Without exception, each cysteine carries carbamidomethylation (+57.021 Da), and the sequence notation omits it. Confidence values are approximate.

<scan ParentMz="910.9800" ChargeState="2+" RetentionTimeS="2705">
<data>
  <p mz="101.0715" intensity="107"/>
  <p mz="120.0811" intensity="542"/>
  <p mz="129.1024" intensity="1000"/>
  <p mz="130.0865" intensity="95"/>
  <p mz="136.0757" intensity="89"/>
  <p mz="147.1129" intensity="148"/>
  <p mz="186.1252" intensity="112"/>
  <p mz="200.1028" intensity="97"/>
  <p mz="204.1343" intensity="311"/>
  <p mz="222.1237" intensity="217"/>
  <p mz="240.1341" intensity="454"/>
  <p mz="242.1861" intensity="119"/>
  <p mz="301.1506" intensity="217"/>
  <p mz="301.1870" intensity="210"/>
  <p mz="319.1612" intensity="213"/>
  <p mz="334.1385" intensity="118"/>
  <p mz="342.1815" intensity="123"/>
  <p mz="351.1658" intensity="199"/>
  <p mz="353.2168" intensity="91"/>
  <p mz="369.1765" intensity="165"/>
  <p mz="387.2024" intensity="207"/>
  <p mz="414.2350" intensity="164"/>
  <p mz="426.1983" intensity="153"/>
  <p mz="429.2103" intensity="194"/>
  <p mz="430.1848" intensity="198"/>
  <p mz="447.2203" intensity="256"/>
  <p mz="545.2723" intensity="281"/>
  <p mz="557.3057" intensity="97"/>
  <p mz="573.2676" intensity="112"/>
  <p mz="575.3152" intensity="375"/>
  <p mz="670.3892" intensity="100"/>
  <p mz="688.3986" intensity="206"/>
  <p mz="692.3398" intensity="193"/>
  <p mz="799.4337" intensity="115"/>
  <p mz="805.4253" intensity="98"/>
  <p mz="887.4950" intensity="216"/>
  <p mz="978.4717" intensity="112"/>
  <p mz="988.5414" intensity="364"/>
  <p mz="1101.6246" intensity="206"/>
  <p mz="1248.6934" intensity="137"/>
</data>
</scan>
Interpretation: (-17.03)-QKEGFFLTAQLKQDGK
P(correct): 0.99
Lower-ranked matches: none
Modifications: cyclisation to pyroglutamate on the N-terminus
Elemental formula: C83H129N21O25
Error: -0.8 ppm
Explained intensity: 84%
Bonds covered: 13 of 15
From protein: Thrombospondin-2 (THBS2, P35442)
Species: Homo sapiens
Neutral mass: 1819.945 Da
Order taken from the database: Q1-K2, A9-Q10
What each peak is:
- imm Q, 101.0715
- imm F, 120.0811
- y1-H2O, 129.1024
- y1-NH3, 130.0865
- y1, 147.1129
- y2-H2O, 186.1252
- internal AQ, 200.1028
- y2, 204.1343
- b2-H2O, 222.1237
- b2, 240.1341
- internal LK, 242.1861
- y3-H2O, 301.1506
- y3, 319.1612
- internal EGF, 334.1385
- b3-H2O, 351.1658
- b3, 369.1765
- internal LTAQ, 414.2350
- b4, 426.1983
- y4-H2O, 429.2103
- y4, 447.2203
- a5, 545.2723
- y5-H2O, 557.3057
- b5, 573.2676
- y5, 575.3152
- y6-H2O, 670.3892
- y6, 688.3986
- y7-NH3, 799.4337
- y8, 887.4950
- y9, 988.5414
- y10, 1101.6246
- y11, 1248.6934

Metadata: The analysed material came from Homo sapiens. Sample details: material: cell culture supernatant; extract: secreted protein fraction; treatment: interleukin 1-beta; method: data-dependent LC-MS/MS, Q Exactive, label-free. Cleaved with trypsin. Fragmentation mode: HCD.